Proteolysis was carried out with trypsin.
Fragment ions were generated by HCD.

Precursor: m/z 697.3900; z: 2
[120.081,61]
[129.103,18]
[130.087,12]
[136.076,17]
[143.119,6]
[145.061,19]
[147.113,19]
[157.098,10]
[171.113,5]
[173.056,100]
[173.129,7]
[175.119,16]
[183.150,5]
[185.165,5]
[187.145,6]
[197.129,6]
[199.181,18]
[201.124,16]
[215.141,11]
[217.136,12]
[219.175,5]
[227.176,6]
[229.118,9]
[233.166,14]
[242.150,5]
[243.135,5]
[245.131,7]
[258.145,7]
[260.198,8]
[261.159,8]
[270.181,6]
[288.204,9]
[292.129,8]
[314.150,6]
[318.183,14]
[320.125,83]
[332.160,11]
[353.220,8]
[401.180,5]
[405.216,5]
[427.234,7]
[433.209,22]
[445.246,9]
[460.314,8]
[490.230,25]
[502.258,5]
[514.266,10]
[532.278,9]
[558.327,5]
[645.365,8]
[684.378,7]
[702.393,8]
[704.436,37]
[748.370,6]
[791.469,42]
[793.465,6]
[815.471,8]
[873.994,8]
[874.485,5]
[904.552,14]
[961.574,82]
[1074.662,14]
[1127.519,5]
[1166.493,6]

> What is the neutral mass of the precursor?
A neutral mass of 1392.765 Da follows from (m/z − 1.00728) × 2.

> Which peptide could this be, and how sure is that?
[Carbamyl]-EFLGLSPFSLIK
Conf.: secure

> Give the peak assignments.
173.056 [b1], 320.125 [b2], 961.574 [y9], 120.081 [immonium F], 791.469 [y7], 704.436 [y6], 490.230 [b4], 433.209 [b3], 145.061 [a1], 147.113 [y1], 199.181 [int LI-CO], 129.103 [y1-H2O], 201.124 [int LS], 318.183 [int FLG], 233.166 [int FL-CO], 1074.662 [y10], 904.552 [y8], 130.087 [y1-NH3], 217.136 [int PF-CO], 332.160 [int SPF], 445.246 [int LSPF], 460.314 [y4], 260.198 [y2], 261.159 [int FL], 292.129 [a2], 173.129 [int LS-CO], 245.131 [int PF], 258.145 [int GLS], 314.150 [int SPF-H2O], 227.176 [int LI], 143.119 [int LG-CO], 558.327 [int PFSLI], 405.216 [a3], 171.113 [int LG]

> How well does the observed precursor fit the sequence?
Compared with the calculated m/z (697.3899), the error amounts to +0.1 ppm.

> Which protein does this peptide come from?
HAUS augmin-like complex subunit 6 (HAUS6, Q7Z4H7), residues 382 to 393.